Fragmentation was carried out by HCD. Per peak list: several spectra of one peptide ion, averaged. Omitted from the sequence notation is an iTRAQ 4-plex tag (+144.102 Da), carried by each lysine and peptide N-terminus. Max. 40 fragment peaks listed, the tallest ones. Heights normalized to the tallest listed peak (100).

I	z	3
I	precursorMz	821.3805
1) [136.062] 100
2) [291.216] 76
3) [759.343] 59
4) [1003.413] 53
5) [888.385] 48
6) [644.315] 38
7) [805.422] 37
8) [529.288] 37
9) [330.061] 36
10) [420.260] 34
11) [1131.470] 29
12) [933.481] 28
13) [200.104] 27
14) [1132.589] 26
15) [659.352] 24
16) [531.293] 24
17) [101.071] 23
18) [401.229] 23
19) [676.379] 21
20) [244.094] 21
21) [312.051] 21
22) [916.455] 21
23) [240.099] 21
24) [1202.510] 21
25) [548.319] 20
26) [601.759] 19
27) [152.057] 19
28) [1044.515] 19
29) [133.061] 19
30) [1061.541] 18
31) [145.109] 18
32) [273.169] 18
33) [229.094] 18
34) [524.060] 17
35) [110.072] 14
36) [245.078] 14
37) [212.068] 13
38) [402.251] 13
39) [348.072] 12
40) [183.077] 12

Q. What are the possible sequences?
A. QQQDDEDQAQAQQEQQEK 0.99

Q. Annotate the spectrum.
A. 101.07 (imm. Q), 145.11 (cleaved tag), 200.10 (int. QA), 244.09 (int. QD), 245.08 (int. DE), 273.17 (b1), 291.22 (y1), 401.23 (b2), 402.25 (y2-H2O), 420.26 (y2), 529.29 (b3), 531.29 (y3-NH3), 548.32 (y3), 644.32 (b4), 659.35 (y4-NH3), 676.38 (y4), 759.34 (b5), 805.42 (y5), 888.39 (b6), 916.46 (y6-NH3), 933.48 (y6), 1003.41 (b7), 1044.52 (y7-NH3), 1061.54 (y7), 1131.47 (b8), 1202.51 (b9)

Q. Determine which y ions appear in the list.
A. y1, y2, y3, y4, y5, y6 and y7.

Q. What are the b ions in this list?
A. b1, b2, b3, b4, b5, b6, b7, b8 and b9.

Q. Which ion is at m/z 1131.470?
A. Peak m/z 1131.470 -> b8: the first 8 residues (QQQDDEDQ), charge 1+.